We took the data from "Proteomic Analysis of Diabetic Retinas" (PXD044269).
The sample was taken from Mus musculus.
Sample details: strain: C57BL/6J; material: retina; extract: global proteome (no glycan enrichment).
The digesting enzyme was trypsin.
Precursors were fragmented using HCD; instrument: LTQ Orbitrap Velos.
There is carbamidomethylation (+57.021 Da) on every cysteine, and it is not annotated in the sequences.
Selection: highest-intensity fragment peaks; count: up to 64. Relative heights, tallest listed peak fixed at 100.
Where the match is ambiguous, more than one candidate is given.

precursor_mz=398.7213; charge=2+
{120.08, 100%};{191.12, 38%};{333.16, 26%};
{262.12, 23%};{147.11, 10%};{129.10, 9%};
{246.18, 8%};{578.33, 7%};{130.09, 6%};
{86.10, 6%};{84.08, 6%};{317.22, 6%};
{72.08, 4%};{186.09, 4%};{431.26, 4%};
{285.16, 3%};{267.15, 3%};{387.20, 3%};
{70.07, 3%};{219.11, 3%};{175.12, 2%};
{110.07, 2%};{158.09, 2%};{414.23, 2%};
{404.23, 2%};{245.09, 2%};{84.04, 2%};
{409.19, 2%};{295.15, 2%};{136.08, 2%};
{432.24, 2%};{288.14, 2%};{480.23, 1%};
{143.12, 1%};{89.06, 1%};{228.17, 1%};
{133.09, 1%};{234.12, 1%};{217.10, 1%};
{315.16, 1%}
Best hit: AFFNAVK
Confidence: 99%
Competing matches: none found
Modifications: none
Calculated monoisotopic mass: 795.4279 Da
Mass error: +0.2 ppm
Matched intensity: 88%
Backbone bonds with an ion: 5 of 6
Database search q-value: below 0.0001
Organism: Mus musculus
Observed mass: 795.428 Da
Residues whose order the peaks leave open: A1-F2
Marked peaks: y(1) = 147.11 | y(2) = 246.18 | y(3) = 317.22 | y(4) = 431.26 | y(5) = 578.33 | b(2) = 219.11 | b(4) = 480.23 | y(1)-H2O = 129.10 | y(1)-NH3 = 130.09 | y(2)-H2O = 228.17 | y(4)-NH3 = 414.23 | a(2) = 191.12 | int(NA-CO) = 158.09 | int(NA) = 186.09 | int(FN-CO) = 234.12 | int(FN) = 262.12 | int(NAV) = 285.16 | int(FNA) = 333.16 | int(FFN) = 409.19 | immonium V = 72.08 | immonium K-NH3 = 84.08 | immonium F = 120.08